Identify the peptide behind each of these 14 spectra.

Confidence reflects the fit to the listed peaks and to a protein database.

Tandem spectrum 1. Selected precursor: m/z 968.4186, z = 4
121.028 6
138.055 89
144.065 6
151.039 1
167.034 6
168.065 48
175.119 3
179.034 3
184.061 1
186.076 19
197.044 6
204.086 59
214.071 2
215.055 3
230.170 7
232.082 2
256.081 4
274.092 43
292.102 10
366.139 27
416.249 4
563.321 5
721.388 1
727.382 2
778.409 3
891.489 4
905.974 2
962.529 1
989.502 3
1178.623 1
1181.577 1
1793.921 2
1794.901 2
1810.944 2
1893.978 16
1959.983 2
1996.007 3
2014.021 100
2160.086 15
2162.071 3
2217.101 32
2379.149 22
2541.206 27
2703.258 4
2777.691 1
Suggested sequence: (+229.16)-WFSAGLASN(+2059.73)SSWLR
Estimated probability: 0.90
Elemental formula: C160[13C]4H253N26[15N]O79
Monoisotopic mass: 3869.6714 Da
Explained intensity: 89%
Protein: Prostaglandin-H2 D-isomerase (PTGDS, P41222)
Observed mass: 3869.645 Da
Identified fragments: 138.055 [oxonium HexNAc fragment], 144.065 [oxonium HexNAc fragment], 168.065 [oxonium HexNAc-2H2O], 175.119 [y1], 186.076 [oxonium HexNAc-H2O], 204.086 [oxonium HexNAc], 230.170 [cleaved tag], 274.092 [oxonium NeuAc-H2O], 292.102 [oxonium NeuAc], 366.139 [oxonium HexHexNAc], 416.249 [b1], 563.321 [b2], 721.388 [b4], 778.409 [b5], 891.489 [b6], 905.974 [Y0^2], 962.529 [b7], 1810.944 [Y0], 2014.021 [Y1], 2160.086 [Y1+Fuc], 2217.101 [Y2], 2379.149 [Y3], 2541.206 [Y4], 2703.258 [Y5]

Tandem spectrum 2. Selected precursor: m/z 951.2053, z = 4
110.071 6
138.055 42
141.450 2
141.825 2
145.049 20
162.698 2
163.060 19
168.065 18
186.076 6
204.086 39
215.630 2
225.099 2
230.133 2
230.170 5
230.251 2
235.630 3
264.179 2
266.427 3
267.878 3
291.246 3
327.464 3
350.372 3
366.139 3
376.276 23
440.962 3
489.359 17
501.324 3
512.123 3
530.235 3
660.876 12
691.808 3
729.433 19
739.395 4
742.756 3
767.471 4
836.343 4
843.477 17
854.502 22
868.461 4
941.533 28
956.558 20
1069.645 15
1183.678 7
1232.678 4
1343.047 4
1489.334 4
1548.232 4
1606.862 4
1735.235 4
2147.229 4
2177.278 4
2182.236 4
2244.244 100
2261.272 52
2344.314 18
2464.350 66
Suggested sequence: (+229.16)-LSALDNLLN(+1540.53)HSSMFLK(+229.16)
Estimated probability: 0.90
Elemental formula: C154[13C]8H267N25[15N]2O73S
Monoisotopic mass: 3800.7940 Da
Explained intensity: 64%
Protein: Hypoxia up-regulated protein 1 (HYOU1, Q9Y4L1)
Observed mass: 3800.792 Da
Identified fragments: 110.071 [immonium H], 138.055 [oxonium HexNAc fragment], 168.065 [oxonium HexNAc-2H2O], 186.076 [oxonium HexNAc-H2O], 204.086 [oxonium HexNAc], 225.099 [int HS], 230.170 [cleaved tag], 366.139 [oxonium HexHexNAc], 376.276 [y1], 489.359 [y2], 501.324 [b3], 660.876 [b10^2], 729.433 [b5], 739.395 [b12-17^2], 767.471 [y4], 843.477 [b6], 854.502 [y5], 941.533 [y6], 956.558 [b7], 1069.645 [b8], 1183.678 [b9], 1232.678 [Y1^2], 2261.272 [Y0], 2464.350 [Y1]

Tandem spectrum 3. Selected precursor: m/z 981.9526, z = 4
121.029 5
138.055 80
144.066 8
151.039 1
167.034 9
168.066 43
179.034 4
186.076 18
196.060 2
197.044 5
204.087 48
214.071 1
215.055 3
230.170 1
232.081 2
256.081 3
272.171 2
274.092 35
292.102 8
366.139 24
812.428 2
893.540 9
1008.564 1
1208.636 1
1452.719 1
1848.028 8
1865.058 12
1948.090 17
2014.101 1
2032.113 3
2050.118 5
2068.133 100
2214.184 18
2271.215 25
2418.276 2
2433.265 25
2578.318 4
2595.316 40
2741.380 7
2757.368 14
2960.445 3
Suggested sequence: (+229.16)-GLN(+2059.73)LTEDTYK(+229.16)PR
Estimated probability: 0.90
Elemental formula: C156[13C]8H268N24[15N]2O82
Monoisotopic mass: 3923.7809 Da
Explained intensity: 85%
Protein: Galectin-3-binding protein (LGALS3BP, Q08380)
Observed mass: 3923.781 Da
Identified fragments: 138.055 [oxonium HexNAc fragment], 144.066 [oxonium HexNAc fragment], 168.066 [oxonium HexNAc-2H2O], 186.076 [oxonium HexNAc-H2O], 204.087 [oxonium HexNAc], 230.170 [cleaved tag], 272.171 [y2], 274.092 [oxonium NeuAc-H2O], 292.102 [oxonium NeuAc], 366.139 [oxonium HexHexNAc], 893.540 [y5], 1008.564 [y6], 1865.058 [Y0], 2068.133 [Y1], 2214.184 [Y1+Fuc], 2271.215 [Y2], 2433.265 [Y3], 2595.316 [Y4], 2757.368 [Y5]

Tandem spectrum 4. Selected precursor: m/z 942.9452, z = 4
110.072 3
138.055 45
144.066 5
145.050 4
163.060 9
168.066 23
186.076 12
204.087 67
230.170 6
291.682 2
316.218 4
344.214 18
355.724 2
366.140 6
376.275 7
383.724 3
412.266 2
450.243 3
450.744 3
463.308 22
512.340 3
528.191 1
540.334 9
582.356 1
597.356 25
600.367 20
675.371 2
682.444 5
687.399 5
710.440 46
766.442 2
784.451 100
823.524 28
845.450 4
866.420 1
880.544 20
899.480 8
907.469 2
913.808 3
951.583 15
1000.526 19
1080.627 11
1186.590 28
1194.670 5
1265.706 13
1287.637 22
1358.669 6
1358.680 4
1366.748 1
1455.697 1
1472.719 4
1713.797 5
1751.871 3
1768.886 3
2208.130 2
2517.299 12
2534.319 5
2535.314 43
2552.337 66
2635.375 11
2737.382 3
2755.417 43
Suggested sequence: (+229.16)-NPVGLIGAEN(+1216.42)ATGETDPSHSK(+229.16)
Estimated probability: 0.90
Elemental formula: C149[13C]8H256N30[15N]2O73
Monoisotopic mass: 3767.7513 Da
Explained intensity: 87%
Protein: Biotinidase (BTD, P43251)
Observed mass: 3767.752 Da
Identified fragments: 110.072 [immonium H], 138.055 [oxonium HexNAc fragment], 144.066 [oxonium HexNAc fragment], 168.066 [oxonium HexNAc-2H2O], 186.076 [oxonium HexNAc-H2O], 204.087 [oxonium HexNAc], 230.170 [cleaved tag], 291.682 [y3-18^2], 316.218 [a1], 344.214 [b1], 366.140 [oxonium HexHexNAc], 376.275 [y1], 383.724 [y5-18^2], 450.243 [y6^2], 450.744 [y6^2 isotope], 463.308 [y2], 512.340 [a3], 528.191 [oxonium Hex2HexNAc], 540.334 [b3], 582.356 [y3-18], 597.356 [b4], 600.367 [y3], 682.444 [a5], 687.399 [y4], 710.440 [b5], 766.442 [y5-18], 784.451 [y5], 823.524 [b6], 880.544 [b7], 899.480 [y6], 951.583 [b8], 1000.526 [y7], 1080.627 [b9], 1186.590 [y9], 1194.670 [b10], 1265.706 [b11], 1287.637 [y10], 1358.680 [y11], 1366.748 [b12], 1455.697 [y12-17], 1472.719 [y12], 1751.871 [b16-17], 1768.886 [b16], 2552.337 [Y0], 2755.417 [Y1]

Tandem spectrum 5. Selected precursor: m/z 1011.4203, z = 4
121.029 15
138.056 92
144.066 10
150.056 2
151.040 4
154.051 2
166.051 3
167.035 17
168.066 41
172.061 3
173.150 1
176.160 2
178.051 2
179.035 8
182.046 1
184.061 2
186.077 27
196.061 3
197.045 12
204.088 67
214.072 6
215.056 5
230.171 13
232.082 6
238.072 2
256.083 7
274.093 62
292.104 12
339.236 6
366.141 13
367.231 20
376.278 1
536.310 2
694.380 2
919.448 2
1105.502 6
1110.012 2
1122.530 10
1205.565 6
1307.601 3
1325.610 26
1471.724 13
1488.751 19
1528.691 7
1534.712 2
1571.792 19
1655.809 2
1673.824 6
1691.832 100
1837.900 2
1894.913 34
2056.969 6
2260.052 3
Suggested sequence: (+229.16)-HPC(+57.02)GN(+2553.91)GTC(+57.02)K(+229.16)
Estimated probability: 0.90
Elemental formula: C153[13C]8H262N24[15N]2O88S2
Monoisotopic mass: 4041.6476 Da
Explained intensity: 75%
Protein: Fibrillin-2 (FBN2, P35556)
Observed mass: 4041.652 Da
Identified fragments: 138.056 [oxonium HexNAc fragment], 144.066 [oxonium HexNAc fragment], 168.066 [oxonium HexNAc-2H2O], 186.077 [oxonium HexNAc-H2O], 204.088 [oxonium HexNAc], 230.171 [cleaved tag], 274.093 [oxonium NeuAc-H2O], 292.104 [oxonium NeuAc], 339.236 [a1], 366.141 [oxonium HexHexNAc], 367.231 [b1], 376.278 [y1], 536.310 [y2], 694.380 [y4], 919.448 [Y1+Fuc^2], 1105.502 [y8-17], 1110.012 [Y4^2], 1122.530 [y8], 1488.751 [Y0], 1691.832 [Y1], 1837.900 [Y1+Fuc], 1894.913 [Y2], 2056.969 [Y3]

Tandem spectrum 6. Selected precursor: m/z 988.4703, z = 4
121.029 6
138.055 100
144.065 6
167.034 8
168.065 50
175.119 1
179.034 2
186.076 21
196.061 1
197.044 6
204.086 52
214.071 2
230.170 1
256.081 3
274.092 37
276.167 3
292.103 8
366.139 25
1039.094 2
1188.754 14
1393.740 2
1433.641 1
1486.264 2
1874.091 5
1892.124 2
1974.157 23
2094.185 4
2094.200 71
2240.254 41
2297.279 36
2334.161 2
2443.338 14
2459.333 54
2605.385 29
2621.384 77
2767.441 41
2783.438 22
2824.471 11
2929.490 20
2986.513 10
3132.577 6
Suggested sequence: (+229.16)-K(+229.16)K(+229.16)EDALN(+2059.73)ETR
Estimated probability: 0.90
Elemental formula: C152[13C]12H275N24[15N]3O82
Monoisotopic mass: 3949.8492 Da
Explained intensity: 77%
Protein: Clusterin (CLU, P10909)
Observed mass: 3949.852 Da
Identified fragments: 138.055 [oxonium HexNAc fragment], 144.065 [oxonium HexNAc fragment], 168.065 [oxonium HexNAc-2H2O], 175.119 [y1], 186.076 [oxonium HexNAc-H2O], 204.086 [oxonium HexNAc], 230.170 [cleaved tag], 274.092 [oxonium NeuAc-H2O], 276.167 [y2], 292.103 [oxonium NeuAc], 366.139 [oxonium HexHexNAc], 1188.754 [b4], 2094.200 [Y1], 2240.254 [Y1+Fuc], 2297.279 [Y2], 2443.338 [Y2+Fuc], 2459.333 [Y3], 2621.384 [Y4], 2783.438 [Y5]

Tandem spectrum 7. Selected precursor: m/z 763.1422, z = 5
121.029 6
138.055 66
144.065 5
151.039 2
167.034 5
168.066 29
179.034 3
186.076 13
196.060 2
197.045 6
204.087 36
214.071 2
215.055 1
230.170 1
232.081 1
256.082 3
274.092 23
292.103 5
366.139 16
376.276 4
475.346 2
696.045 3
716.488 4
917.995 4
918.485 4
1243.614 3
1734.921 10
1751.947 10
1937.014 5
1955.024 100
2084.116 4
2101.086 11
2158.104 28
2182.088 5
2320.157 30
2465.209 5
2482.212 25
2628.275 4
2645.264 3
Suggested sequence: (+229.16)-DN(+2059.73)HTHSDIQVK(+229.16)
Estimated probability: 0.90
Elemental formula: C148[13C]8H253N25[15N]2O81
Monoisotopic mass: 3810.6717 Da
Explained intensity: 83%
Protein: 5'-3' exonuclease PLD3 (PLD3, Q8IV08)
Observed mass: 3810.675 Da
Identified fragments: 138.055 [oxonium HexNAc fragment], 144.065 [oxonium HexNAc fragment], 168.066 [oxonium HexNAc-2H2O], 186.076 [oxonium HexNAc-H2O], 204.087 [oxonium HexNAc], 230.170 [cleaved tag], 274.092 [oxonium NeuAc-H2O], 292.103 [oxonium NeuAc], 366.139 [oxonium HexHexNAc], 376.276 [y1], 475.346 [y2], 716.488 [y4], 1751.947 [Y0], 1955.024 [Y1], 2101.086 [Y1+Fuc], 2158.104 [Y2], 2320.157 [Y3], 2482.212 [Y4]

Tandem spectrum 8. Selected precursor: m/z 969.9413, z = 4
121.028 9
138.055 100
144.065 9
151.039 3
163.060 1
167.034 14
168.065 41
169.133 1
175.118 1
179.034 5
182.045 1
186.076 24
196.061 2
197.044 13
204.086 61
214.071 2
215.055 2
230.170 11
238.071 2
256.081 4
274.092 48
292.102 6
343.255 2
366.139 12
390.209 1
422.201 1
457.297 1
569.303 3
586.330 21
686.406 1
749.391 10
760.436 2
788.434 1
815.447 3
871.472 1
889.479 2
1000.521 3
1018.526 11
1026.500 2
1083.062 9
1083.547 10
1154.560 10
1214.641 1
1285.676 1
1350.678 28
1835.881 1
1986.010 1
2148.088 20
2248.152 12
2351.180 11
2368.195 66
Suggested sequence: (+229.16)-LN(+1710.60)QTEPVAGNYYPVNTR isolated at M+1
Estimated probability: 0.90
Elemental formula: C158[13C]4H256N29[15N]O78
Monoisotopic mass: 3874.7092 Da
Explained intensity: 77%
Protein: Lysosomal alpha-mannosidase (MAN2B1, O00754)
Observed mass: 3875.736 Da (M+1 peak)
Identified fragments: 138.055 [oxonium HexNAc fragment], 144.065 [oxonium HexNAc fragment], 168.065 [oxonium HexNAc-2H2O], 175.118 [y1], 186.076 [oxonium HexNAc-H2O], 204.086 [oxonium HexNAc], 230.170 [cleaved tag], 274.092 [oxonium NeuAc-H2O], 292.102 [oxonium NeuAc], 343.255 [b1], 366.139 [oxonium HexHexNAc], 390.209 [y3], 457.297 [b2], 569.303 [y5-17], 586.330 [y5], 686.406 [b4], 749.391 [y6], 815.447 [b5], 1026.500 [y8], 1083.062 [Y0^2], 1154.560 [y10], 1350.678 [y12], 2368.195 [Y1]

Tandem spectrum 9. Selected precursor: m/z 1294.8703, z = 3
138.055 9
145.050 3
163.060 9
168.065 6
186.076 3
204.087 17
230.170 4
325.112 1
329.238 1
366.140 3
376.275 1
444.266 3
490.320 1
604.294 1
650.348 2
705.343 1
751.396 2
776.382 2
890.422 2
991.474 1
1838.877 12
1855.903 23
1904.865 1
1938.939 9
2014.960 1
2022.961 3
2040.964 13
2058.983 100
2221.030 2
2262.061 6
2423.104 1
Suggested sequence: (+229.16)-VDC(+57.02)TANTN(+2026.69)TC(+57.02)NK(+229.16)
Estimated probability: 0.90
Elemental formula: C144[13C]8H254N22[15N]2O87S2
Monoisotopic mass: 3881.5840 Da
Explained intensity: 77%
Protein: Protein disulfide-isomerase A3 (PDIA3, P30101)
Observed mass: 3881.589 Da
Identified fragments: 138.055 [oxonium HexNAc fragment], 168.065 [oxonium HexNAc-2H2O], 186.076 [oxonium HexNAc-H2O], 204.087 [oxonium HexNAc], 230.170 [cleaved tag], 329.238 [b1], 366.140 [oxonium HexHexNAc], 376.275 [y1], 444.266 [b2], 490.320 [y2], 604.294 [b3], 650.348 [y3], 705.343 [b4], 751.396 [y4], 776.382 [b5], 890.422 [b6], 991.474 [b7], 1855.903 [Y0], 2058.983 [Y1], 2262.061 [Y2]

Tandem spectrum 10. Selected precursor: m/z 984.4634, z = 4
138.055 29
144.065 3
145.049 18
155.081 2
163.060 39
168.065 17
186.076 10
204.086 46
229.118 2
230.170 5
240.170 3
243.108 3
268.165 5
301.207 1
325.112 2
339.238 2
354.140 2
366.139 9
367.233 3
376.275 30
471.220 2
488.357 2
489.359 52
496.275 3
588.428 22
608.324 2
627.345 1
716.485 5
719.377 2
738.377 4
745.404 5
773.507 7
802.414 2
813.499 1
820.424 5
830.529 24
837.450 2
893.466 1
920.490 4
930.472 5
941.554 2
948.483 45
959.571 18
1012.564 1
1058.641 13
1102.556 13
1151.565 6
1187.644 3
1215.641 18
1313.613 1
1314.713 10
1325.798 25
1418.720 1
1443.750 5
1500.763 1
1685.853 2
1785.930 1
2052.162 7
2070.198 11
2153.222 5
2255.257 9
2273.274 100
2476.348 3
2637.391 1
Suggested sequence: (+229.16)-AN(+1864.63)TTQPGIVEGGQVLK(+229.16)
Estimated probability: 0.90
Elemental formula: C155[13C]8H274N24[15N]2O83
Monoisotopic mass: 3933.8228 Da
Explained intensity: 67%
Protein: Integrin alpha-V (ITGAV, P06756)
Observed mass: 3933.824 Da
Identified fragments: 138.055 [oxonium HexNAc fragment], 144.065 [oxonium HexNAc fragment], 155.081 [int PG], 168.065 [oxonium HexNAc-2H2O], 186.076 [oxonium HexNAc-H2O], 204.086 [oxonium HexNAc], 229.118 [int VE], 230.170 [cleaved tag], 243.108 [int GGQ], 268.165 [int PGI], 301.207 [b1], 366.139 [oxonium HexHexNAc], 367.233 [int PGIV], 376.275 [y1], 489.359 [y2], 496.275 [int PGIVE], 588.428 [y3], 716.485 [y4], 745.404 [b5], 773.507 [y5], 813.499 [y6-17], 830.529 [y6], 941.554 [y7-18], 959.571 [y7], 1012.564 [b8], 1058.641 [y8], 1325.798 [y11], 2070.198 [Y0], 2273.274 [Y1], 2476.348 [Y2]

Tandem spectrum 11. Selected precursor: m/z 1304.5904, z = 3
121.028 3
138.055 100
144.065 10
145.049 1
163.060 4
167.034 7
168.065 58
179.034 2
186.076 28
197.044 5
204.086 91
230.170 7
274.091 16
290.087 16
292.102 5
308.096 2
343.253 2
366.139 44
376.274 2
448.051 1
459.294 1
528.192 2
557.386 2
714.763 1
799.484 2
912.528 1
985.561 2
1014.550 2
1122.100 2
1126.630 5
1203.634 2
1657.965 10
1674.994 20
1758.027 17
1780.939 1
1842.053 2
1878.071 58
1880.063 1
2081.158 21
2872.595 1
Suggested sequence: (+229.16)-LTINQWISNK(+229.16) plus an N-glycan near 2237 Da; its composition is open
Estimated probability: 0.90
Observed mass: 3910.749 Da
Identified fragments: 138.055 [oxonium HexNAc fragment], 144.065 [oxonium HexNAc fragment], 168.065 [oxonium HexNAc-2H2O], 186.076 [oxonium HexNAc-H2O], 204.086 [oxonium HexNAc], 230.170 [cleaved tag], 290.087 [oxonium NeuGc-H2O], 308.096 [oxonium NeuGc], 343.253 [b1], 366.139 [oxonium HexHexNAc], 376.274 [y1], 528.192 [oxonium Hex2HexNAc], 557.386 [b3], 799.484 [b5], 985.561 [b6], 1122.100 [Y3^2], 1674.994 [Y0], 1878.071 [Y1], 2081.158 [Y2]

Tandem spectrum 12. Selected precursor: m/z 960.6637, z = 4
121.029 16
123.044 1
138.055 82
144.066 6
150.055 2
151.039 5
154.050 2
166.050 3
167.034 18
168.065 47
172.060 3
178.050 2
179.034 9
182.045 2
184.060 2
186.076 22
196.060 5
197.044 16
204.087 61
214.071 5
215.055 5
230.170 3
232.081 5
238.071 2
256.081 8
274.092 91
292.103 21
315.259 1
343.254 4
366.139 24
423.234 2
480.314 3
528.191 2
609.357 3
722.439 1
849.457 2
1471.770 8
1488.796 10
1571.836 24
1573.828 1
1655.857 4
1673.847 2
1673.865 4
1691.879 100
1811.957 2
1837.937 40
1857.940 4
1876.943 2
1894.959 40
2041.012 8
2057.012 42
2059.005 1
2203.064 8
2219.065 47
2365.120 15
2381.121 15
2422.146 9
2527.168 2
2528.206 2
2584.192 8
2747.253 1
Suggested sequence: (+229.16)-LHEITN(+2350.83)ETFR
Estimated probability: 0.90
Elemental formula: C153[13C]4H252N23[15N]O85
Monoisotopic mass: 3838.6239 Da
Explained intensity: 76%
Protein: Vasorin (VASN, Q6EMK4)
Observed mass: 3838.626 Da
Identified fragments: 138.055 [oxonium HexNAc fragment], 144.066 [oxonium HexNAc fragment], 168.065 [oxonium HexNAc-2H2O], 186.076 [oxonium HexNAc-H2O], 204.087 [oxonium HexNAc], 230.170 [cleaved tag], 274.092 [oxonium NeuAc-H2O], 292.103 [oxonium NeuAc], 315.259 [a1], 343.254 [b1], 366.139 [oxonium HexHexNAc], 423.234 [y3], 480.314 [b2], 528.191 [oxonium Hex2HexNAc], 609.357 [b3], 722.439 [b4], 1488.796 [Y0], 1691.879 [Y1], 1837.937 [Y1+Fuc], 1894.959 [Y2], 2041.012 [Y2+Fuc], 2057.012 [Y3], 2219.065 [Y4], 2381.121 [Y5]

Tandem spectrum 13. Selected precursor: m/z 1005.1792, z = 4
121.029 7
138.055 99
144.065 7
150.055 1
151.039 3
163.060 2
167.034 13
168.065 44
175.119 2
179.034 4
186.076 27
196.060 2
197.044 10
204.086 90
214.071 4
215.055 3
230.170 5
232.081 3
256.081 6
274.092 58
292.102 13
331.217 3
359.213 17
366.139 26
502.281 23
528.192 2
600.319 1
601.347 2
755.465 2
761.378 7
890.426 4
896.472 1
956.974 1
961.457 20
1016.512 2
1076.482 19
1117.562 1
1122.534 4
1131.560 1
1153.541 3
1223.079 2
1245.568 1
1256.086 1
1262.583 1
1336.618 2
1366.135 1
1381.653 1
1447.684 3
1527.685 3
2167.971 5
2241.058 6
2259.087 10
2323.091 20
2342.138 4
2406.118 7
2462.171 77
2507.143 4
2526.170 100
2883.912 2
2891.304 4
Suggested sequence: (+229.16)-EPGSN(+1694.60)VTM(+15.99)SVDAEC(+57.02)VPMVR
Estimated probability: 0.90
Elemental formula: C157[13C]4H266N29[15N]O81S3
Monoisotopic mass: 4016.6884 Da
Explained intensity: 75%
Protein: Galectin-3-binding protein (LGALS3BP, Q08380)
Observed mass: 4016.688 Da
Identified fragments: 138.055 [oxonium HexNAc fragment], 144.065 [oxonium HexNAc fragment], 168.065 [oxonium HexNAc-2H2O], 175.119 [y1], 186.076 [oxonium HexNAc-H2O], 204.086 [oxonium HexNAc], 230.170 [cleaved tag], 274.092 [oxonium NeuAc-H2O], 292.102 [oxonium NeuAc], 331.217 [a1], 359.213 [b1], 366.139 [oxonium HexHexNAc], 502.281 [y4], 528.192 [oxonium Hex2HexNAc], 600.319 [b4], 601.347 [y5], 761.378 [y6], 890.426 [y7], 896.472 [b7-18], 961.457 [y8], 1076.482 [y9], 1245.568 [y11-17], 1262.583 [y11], 1336.618 [Y1+Fuc^2], 2323.091 [Y0], 2526.170 [Y1], 2891.304 [Y3]

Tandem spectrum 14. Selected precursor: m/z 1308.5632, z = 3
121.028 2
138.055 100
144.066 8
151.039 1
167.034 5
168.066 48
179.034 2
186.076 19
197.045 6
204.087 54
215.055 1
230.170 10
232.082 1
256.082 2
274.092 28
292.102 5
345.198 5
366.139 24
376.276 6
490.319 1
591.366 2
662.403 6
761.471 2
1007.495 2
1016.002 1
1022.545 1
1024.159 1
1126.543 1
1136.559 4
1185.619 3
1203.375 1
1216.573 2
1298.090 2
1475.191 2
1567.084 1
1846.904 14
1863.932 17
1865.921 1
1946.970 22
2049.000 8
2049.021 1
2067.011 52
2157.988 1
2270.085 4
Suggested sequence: (+229.16)-DYGNYTC(+57.02)VATNK(+229.16) carrying about 2060 Da of N-glycan of unsettled composition
Estimated probability: 0.90
Observed mass: 3922.668 Da
Identified fragments: 138.055 [oxonium HexNAc fragment], 144.066 [oxonium HexNAc fragment], 168.066 [oxonium HexNAc-2H2O], 186.076 [oxonium HexNAc-H2O], 204.087 [oxonium HexNAc], 230.170 [cleaved tag], 274.092 [oxonium NeuAc-H2O], 292.102 [oxonium NeuAc], 345.198 [b1], 366.139 [oxonium HexHexNAc], 376.276 [y1], 490.319 [y2], 591.366 [y3], 662.403 [y4], 761.471 [y5], 1022.545 [y7], 1185.619 [y8], 1216.573 [Y3^2], 1863.932 [Y0], 2067.011 [Y1], 2270.085 [Y2]

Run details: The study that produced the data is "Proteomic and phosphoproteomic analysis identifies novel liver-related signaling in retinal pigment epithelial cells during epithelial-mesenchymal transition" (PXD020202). Sample source (organism): Homo sapiens. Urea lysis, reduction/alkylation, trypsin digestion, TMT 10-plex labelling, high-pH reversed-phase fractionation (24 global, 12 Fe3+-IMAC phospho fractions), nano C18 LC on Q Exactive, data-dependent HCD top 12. The digesting enzyme was trypsin. What were the spectra measured on? Q Exactive. Charge deconvolution was applied to those fragments whose charge was readable.